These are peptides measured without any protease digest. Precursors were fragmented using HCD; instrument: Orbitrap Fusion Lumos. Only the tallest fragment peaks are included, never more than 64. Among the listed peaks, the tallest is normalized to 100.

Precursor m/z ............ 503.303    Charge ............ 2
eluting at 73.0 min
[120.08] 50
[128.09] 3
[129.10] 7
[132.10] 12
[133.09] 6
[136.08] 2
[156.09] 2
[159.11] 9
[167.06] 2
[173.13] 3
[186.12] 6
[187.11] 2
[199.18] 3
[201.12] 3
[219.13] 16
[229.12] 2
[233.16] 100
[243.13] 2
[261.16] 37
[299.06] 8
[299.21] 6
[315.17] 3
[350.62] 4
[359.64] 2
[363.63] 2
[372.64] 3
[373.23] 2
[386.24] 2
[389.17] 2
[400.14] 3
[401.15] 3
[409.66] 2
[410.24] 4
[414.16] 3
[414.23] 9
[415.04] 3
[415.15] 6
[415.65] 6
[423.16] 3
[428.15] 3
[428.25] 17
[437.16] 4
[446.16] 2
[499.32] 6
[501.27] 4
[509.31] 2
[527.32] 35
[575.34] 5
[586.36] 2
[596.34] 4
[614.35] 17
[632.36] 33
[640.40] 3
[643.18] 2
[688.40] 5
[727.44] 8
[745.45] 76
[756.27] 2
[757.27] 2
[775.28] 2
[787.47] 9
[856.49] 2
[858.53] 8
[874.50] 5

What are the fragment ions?
| m/z | ion |
|---|---|
| 120.08 | F immonium |
| 132.10 | y(1) |
| 159.11 | VS-CO internal |
| 186.12 | GK internal |
| 187.11 | VS internal |
| 201.12 | y(2)-H2O |
| 219.13 | y(2) |
| 229.12 | EV internal |
| 233.16 | a(2) |
| 261.16 | b(2) |
| 299.21 | LGK internal |
| 315.17 | GKE internal |
| 373.23 | y(7)++ |
| 414.23 | GKEV internal |
| 428.25 | LGKE internal |
| 575.34 | y(5) |
| 614.35 | y(6)-H2O |
| 632.36 | y(6) |
| 688.40 | b(6) |
| 727.44 | y(7)-H2O |
| 745.45 | y(7) |
| 787.47 | b(7) |
| 856.49 | b(8)-H2O |
| 858.53 | y(8) |
| 874.50 | b(8) |

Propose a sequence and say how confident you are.
FLLGKEVSL
Reliability: 99%

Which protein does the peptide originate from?
TBC1 domain family member 9B (TBC1D9B, Q66K14), residues 187 to 195.

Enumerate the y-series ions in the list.
y1, y2, y5, y6, y7 and y8.

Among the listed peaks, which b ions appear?
b2, b6, b7 and b8.

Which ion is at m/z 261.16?
You are looking at b(2) at m/z 261.16, which corresponds to the first 2 residues (FL), charge 1+.